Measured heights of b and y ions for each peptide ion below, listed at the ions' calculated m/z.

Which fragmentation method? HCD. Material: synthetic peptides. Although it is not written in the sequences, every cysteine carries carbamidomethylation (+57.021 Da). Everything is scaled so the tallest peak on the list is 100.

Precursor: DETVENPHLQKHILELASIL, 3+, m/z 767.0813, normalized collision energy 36
132.102 85 y1
245.077 100 b2
245.186 34 y2
346.124 60 b3
445.193 14 b4
574.235 11 b5
688.278 4 b6
714.847 3 b12(2+)
771.389 9 b13(2+)
827.931 10 b14(2+)
892.452 16 b15(2+)
922.390 5 b8
948.994 13 b16(2+)
984.513 12 b17(2+)
1028.029 13 b18(2+)
1035.474 4 b9
1163.533 3 b10

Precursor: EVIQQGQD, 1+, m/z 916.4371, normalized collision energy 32
229.118 100 b2
262.103 24 y2
319.125 20 y3
342.202 34 b3
447.183 62 y4
470.261 34 b4
575.242 22 y5
598.320 32 b5

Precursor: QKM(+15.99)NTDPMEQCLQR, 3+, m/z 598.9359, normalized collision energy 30
175.119 24 y1
257.161 3 b2
288.650 5 y4(2+)
303.178 22 y2
310.147 1 b5(2+)
352.679 4 y5(2+)
367.661 10 b6(2+)
404.196 3 b3
416.187 7 b7(2+)
416.262 23 y3
417.200 3 y6(2+)
481.707 3 b8(2+)
482.721 2 y7(2+)
518.239 1 b4
531.247 58 y8(2+)
546.228 3 b9(2+)
576.292 57 y4
588.760 2 y9(2+)
610.258 2 b10(2+)
619.287 5 b5
704.351 76 y5
734.314 19 b6
831.367 3 b7
833.393 100 y6
833.871 2 y13(2+)
962.407 3 b8
964.434 29 y7
1061.487 39 y8
1091.450 2 b9

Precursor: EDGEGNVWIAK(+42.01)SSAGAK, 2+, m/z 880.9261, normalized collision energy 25
147.113 4 y1
275.171 5 y3
302.098 2 b3
346.208 4 y4
431.141 4 b4
433.241 8 y5
520.273 25 y6
602.205 7 b6
690.378 19 y7
701.274 22 b7
730.381 1 y14(2+)
758.891 6 y15(2+)
761.415 65 y8
874.499 46 y9
887.353 8 b8
1000.437 9 b9
1060.579 100 y10
1071.474 3 b10
1159.647 18 y11
1241.580 3 b11
1273.690 6 y12
1328.612 1 b12
1330.711 14 y13

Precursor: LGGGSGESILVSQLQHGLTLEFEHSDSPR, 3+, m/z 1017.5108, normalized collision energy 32
171.113 14 b2
175.119 14 y1
228.134 6 b3
272.172 12 y2
285.156 10 b4
349.664 6 y6(2+)
359.204 64 y3
372.188 5 b5
474.231 7 y4
552.241 5 y9(2+)
558.252 14 b7
561.263 20 y5
608.783 2 y10(2+)
645.284 15 b8
659.307 4 y11(2+)
698.322 36 y6
744.360 11 y13(2+)
758.368 14 b9
812.889 33 y14(2+)
827.364 15 y7
871.452 10 b10
876.919 7 y15(2+)
933.461 17 y16(2+)
970.520 6 b11
974.433 33 y8
997.490 8 y17(2+)
1041.006 100 y18(2+)
1090.540 81 y19(2+)
1103.475 23 y9
1147.082 93 y20(2+)
1203.624 35 y21(2+)
1216.559 17 y10
1247.140 65 y22(2+)
1311.661 17 y23(2+)
1317.607 30 y11
1340.172 32 y24(2+)
1383.688 15 y25(2+)
1412.199 4 y26(2+)
1430.691 8 y12
1440.710 13 y27(2+)
1469.220 8 y28(2+)
1487.713 39 y13
1624.771 19 y14
1752.830 8 y15

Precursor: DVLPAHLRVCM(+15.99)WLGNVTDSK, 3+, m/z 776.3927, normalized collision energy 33
147.113 11 y1
215.103 100 b2
234.145 49 y2
328.187 10 b3
349.172 13 y3
425.239 1 b4
450.219 22 y4
549.288 9 y5
633.336 2 b6
654.831 2 b11(2+)
663.331 5 y6
720.352 40 y7
747.871 4 b12(2+)
791.379 7 y13(2+)
804.413 2 b13(2+)
832.924 4 b14(2+)
833.436 13 y8
847.921 13 y14(2+)
916.451 18 y15(2+)
951.969 17 y16(2+)
1000.496 88 y17(2+)
1019.516 4 y9
1057.038 10 y18(2+)
1166.551 2 y10

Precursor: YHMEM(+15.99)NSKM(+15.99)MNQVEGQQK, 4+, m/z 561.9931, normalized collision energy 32
147.113 6 y1
275.171 10 y2
301.130 30 b2
344.685 3 y6(2+)
354.628 3 b5(2+)
403.230 1 y3
411.649 1 b6(2+)
432.170 7 b3
455.165 4 b7(2+)
460.251 34 y4
477.184 9 b11(3+)
519.213 1 b8(2+)
519.870 8 b12(3+)
561.213 10 b4
589.294 100 y5
592.730 5 b9(2+)
658.251 10 b10(2+)
688.362 35 y6
708.248 6 b5
715.272 15 b11(2+)
779.301 10 b12(2+)
816.421 3 y7
822.291 4 b6
1037.418 6 b8

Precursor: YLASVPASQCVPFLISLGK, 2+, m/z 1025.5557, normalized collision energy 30
147.113 3 y1
204.134 17 y2
277.155 76 b2
317.218 9 y3
348.192 32 b3
404.250 45 y4
435.224 22 b4
534.292 8 b5
630.419 12 y6
758.913 54 y14(2+)
777.487 1 y7
808.447 4 y15(2+)
874.540 100 y8
973.608 12 y9
1133.639 17 y10
1176.572 1 b11
1261.697 5 y11
1348.729 14 y12
1419.766 6 y13
1516.819 87 y14

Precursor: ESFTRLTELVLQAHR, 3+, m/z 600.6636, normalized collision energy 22
175.119 40 y1
312.682 40 y5(2+)
383.215 40 y3
511.274 80 y4
539.282 60 b9(2+)
588.817 60 b10(2+)
624.358 100 y5
723.426 40 y6
1077.557 40 b9
1176.626 20 b10

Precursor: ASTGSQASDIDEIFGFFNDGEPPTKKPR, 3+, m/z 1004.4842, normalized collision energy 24
159.076 11 b2
175.119 2 y1
272.172 7 y2
317.146 5 b4
400.267 5 y3
404.178 9 b5
412.261 30 y7(2+)
505.293 21 y9(2+)
532.236 16 b6
603.273 20 b7
619.828 4 y11(2+)
690.305 5 b8
693.362 12 y12(2+)
766.896 4 y13(2+)
795.407 14 y14(2+)
805.332 5 b9
823.515 20 y7
868.941 21 y15(2+)
925.483 9 y16(2+)
990.005 16 y17(2+)
1009.579 12 y9
1047.518 34 y18(2+)
1104.060 25 y19(2+)
1161.574 36 y20(2+)
1205.090 100 y21(2+)
1238.649 2 y11
1240.608 96 y22(2+)
1275.570 4 b13
1304.638 32 y23(2+)
1348.154 23 y24(2+)
1376.664 21 y25(2+)
1427.188 7 y26(2+)
1589.807 2 y14

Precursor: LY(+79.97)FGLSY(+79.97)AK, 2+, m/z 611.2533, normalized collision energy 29
147.113 10 y1
218.150 3 y2
357.121 79 b2
461.180 3 y3
504.189 14 b3
548.212 23 y4
561.211 7 b4
661.296 11 y5
718.317 43 y6
865.386 100 y7
1108.415 30 y8

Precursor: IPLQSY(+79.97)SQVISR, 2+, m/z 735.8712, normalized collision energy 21
175.119 1 y1
211.144 10 b2
262.151 8 y2
324.228 7 b3
375.235 7 y3
452.287 10 b4
474.303 2 y4
539.319 3 b5
574.261 6 y9(2+)
630.803 19 y10(2+)
679.329 100 y11(2+)
689.394 5 y6
782.348 2 b6
932.424 6 y7
1019.456 21 y8
1096.507 7 b9
1147.514 6 y9
1209.592 10 b10
1260.598 12 y10